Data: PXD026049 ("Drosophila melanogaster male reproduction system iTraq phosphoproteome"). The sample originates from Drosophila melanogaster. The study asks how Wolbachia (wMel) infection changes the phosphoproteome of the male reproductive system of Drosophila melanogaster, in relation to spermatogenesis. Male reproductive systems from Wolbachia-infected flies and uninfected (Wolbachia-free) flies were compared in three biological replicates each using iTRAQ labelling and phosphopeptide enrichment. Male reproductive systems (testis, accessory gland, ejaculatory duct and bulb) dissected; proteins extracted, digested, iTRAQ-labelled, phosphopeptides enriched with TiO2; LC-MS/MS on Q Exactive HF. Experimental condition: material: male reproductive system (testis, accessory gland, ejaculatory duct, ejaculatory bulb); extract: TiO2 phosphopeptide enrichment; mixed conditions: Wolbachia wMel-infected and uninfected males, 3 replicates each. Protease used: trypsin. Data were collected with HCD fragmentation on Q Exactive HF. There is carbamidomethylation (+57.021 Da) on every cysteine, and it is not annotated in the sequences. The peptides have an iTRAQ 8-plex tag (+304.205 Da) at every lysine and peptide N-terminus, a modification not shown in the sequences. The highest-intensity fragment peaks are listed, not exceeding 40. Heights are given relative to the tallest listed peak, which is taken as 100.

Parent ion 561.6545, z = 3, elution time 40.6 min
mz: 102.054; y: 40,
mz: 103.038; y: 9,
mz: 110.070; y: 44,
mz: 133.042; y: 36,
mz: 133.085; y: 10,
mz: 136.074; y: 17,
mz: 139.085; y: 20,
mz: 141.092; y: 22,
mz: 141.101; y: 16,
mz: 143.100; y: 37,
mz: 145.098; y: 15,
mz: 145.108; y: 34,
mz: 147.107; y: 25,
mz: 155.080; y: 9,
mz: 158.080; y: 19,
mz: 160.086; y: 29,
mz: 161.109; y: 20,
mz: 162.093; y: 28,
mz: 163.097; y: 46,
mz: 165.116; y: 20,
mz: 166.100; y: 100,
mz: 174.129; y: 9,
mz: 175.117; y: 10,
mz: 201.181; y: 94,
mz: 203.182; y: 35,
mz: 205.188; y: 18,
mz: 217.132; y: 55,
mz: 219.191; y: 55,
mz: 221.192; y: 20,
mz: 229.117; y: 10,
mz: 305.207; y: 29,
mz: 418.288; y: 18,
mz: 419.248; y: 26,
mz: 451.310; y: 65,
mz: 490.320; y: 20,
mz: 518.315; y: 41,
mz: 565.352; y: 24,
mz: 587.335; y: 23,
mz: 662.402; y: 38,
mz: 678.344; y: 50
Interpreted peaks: [(133.04, "immonium C(cam)"), (305.21, "whole tag"), (419.25, "b2+"), (451.31, "y1+"), (490.32, "a3+"), (518.32, "b3+"), (565.35, "y3+"), (662.40, "y4+"), (678.34, "b4+")]
Peptide: GGVCPFVPGGK - 0.99
PTMs: only the fixed ones
Molecular formula: C62[13C]14H123N19[15N]2O19S
Calculated monoisotopic mass: 1681.9435 Da
Backbone bonds with an ion: 6 of 10
Source protein: UPF0729 protein CG18508 (CG18508, O97172)
Location: 53-63
Order not shown by the fragments: G1-G2, P5-V7